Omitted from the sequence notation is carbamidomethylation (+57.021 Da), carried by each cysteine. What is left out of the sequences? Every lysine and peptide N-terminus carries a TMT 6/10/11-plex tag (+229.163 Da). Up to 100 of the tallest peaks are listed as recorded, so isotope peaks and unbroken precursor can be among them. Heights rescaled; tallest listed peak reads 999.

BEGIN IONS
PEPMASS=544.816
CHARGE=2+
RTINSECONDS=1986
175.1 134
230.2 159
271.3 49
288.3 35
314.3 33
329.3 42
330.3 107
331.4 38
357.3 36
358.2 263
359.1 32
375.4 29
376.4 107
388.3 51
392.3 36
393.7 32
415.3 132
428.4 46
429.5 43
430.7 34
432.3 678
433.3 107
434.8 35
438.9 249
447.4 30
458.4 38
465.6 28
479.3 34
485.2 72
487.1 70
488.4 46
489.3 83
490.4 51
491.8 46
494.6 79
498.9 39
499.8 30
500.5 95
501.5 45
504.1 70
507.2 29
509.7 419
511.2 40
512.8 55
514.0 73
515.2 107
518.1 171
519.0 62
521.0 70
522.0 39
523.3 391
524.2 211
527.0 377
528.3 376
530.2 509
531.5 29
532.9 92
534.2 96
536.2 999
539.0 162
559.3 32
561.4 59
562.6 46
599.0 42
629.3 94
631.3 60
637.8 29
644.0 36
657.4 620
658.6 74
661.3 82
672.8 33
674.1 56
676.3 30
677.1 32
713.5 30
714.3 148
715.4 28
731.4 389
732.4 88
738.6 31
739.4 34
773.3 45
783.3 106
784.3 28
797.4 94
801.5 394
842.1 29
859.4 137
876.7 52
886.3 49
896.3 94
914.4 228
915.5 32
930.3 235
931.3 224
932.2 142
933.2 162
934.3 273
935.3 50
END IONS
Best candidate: QGLEGSLR
Est. probability: 0.99
Competing matches: none
PTMs: only the fixed ones | Elemental formula: C43[13C]4H82N13[15N]O15 | Monoisotopic mass: 1087.6189 Da | Cleavages seen: 7 of 7 | Taxon: Homo sapiens | Neutral mass: 1087.617 Da | Order not fixed by the main ion series: none
Peaks accounted for:
536.2 prec-18^2
432.3 y4
657.4 b4
801.5 b6
731.4 y7
528.3 b3
358.2 b1
914.4 b7
714.3 b5
175.1 y1
415.3 b2
433.3 y4 M+1
330.3 a1
732.4 y7 M+1
561.4 y5
288.3 y2
359.1 b1 M+1
915.5 b7 M+1
715.4 b5 M+1

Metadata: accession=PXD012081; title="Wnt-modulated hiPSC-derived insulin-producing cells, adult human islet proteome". This one is from Homo sapiens. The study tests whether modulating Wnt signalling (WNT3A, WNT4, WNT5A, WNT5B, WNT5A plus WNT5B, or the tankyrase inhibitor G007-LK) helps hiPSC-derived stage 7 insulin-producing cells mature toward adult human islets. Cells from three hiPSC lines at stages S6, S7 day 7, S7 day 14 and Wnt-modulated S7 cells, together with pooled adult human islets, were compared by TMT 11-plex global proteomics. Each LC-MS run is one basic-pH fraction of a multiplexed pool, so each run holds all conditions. The sample: run type: fraction series; material: hiPSC-derived pancreatic endocrine cells and adult pancreatic islets (mixed in TMT pool); extract: basic pH reversed-phase peptide fraction. Protease used: trypsin. The spectra come from Orbitrap Fusion, and fragmentation was by CID. Fragment m/z values are accurate only to about 0.5.